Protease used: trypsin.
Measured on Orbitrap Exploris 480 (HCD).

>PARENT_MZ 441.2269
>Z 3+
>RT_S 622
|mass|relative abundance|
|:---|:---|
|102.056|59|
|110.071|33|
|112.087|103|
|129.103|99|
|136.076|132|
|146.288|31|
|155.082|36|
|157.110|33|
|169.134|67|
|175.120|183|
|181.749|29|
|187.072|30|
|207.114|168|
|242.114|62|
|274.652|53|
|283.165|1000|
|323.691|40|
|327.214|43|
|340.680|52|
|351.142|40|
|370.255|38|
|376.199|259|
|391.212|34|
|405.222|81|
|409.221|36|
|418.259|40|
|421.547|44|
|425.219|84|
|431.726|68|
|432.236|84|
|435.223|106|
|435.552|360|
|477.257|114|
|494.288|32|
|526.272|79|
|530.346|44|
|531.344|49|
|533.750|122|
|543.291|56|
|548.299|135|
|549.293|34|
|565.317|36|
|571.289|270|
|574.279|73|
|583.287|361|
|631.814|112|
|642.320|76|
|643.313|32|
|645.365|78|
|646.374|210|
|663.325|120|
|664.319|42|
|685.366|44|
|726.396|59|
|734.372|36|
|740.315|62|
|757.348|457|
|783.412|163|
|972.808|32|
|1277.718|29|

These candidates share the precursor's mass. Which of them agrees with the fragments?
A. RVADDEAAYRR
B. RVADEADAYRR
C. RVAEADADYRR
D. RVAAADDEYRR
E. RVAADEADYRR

Option B: RVADEADAYRR. Series b and y, matched ions: 9 for A, 13 for B, 8 for C, 6 for D and 8 for E.

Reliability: near certain, 99%
Explained peaks: y1 at 175.120 | y3 at 494.288 | y4 at 565.317 | y4++ at 283.165 | y5++ at 340.680 | y6++ at 376.199 | y9++ at 533.750 | y10++ at 583.287 | b3 at 327.214 | b5 at 571.289 | b6 at 642.320 | b7 at 757.348 | b10++ at 574.279 | y1-H2O at 157.110 | y3-NH3 at 477.257 | y4-NH3 at 548.299 | y4-NH3++ at 274.652 | y5-NH3 at 663.325 | y6-NH3 at 734.372 | b4-NH3 at 425.219 | b7-NH3 at 740.315 | a5 at 543.291 | precursor-H2O+++ at 435.223 | precursor-NH3+++ at 435.552 | internal AD at 187.072 | internal AYR at 391.212 | Imm-E at 102.056 | Imm-R-NH3 at 112.087 | Imm-Y at 136.076